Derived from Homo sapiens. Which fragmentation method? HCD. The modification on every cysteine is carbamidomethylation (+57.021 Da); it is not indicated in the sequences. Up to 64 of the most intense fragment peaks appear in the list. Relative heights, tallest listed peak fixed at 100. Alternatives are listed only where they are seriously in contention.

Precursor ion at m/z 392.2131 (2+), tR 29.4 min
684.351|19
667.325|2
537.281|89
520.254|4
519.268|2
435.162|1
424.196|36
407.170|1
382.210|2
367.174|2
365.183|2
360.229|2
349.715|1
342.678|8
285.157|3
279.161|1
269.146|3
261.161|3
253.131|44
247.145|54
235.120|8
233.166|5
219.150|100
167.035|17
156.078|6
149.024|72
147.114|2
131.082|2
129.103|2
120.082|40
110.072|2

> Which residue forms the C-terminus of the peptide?
H, histidine.

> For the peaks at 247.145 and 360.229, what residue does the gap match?
The observed gap, 113.084, agrees with the residue mass of leucine or isoleucine (L/I), 113.084.

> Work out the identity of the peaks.
156.078: y1, 253.131: y2, 367.174: y3, 424.196: y4, 537.281: y5, 269.146: y5++, 684.351: y6, 342.678: y6++, 247.145: b2, 360.229: b3, 235.120: y2-H2O, 407.170: y4-NH3, 520.254: y5-NH3, 667.325: y6-NH3, 219.150: a2, 233.166: int FL-CO, 261.161: int FL, 285.157: int LGN, 382.210: int LGNP, 110.072: immonium H, 120.082: immonium F

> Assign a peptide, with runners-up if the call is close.
VFLGNPH, probability 99%

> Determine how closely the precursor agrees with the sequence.
Calculated m/z: 392.2110; error: +5.3 ppm.

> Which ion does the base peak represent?
You are looking at a2 at m/z 219.150, which corresponds to the first 2 residues (VF), charge 1+, minus CO.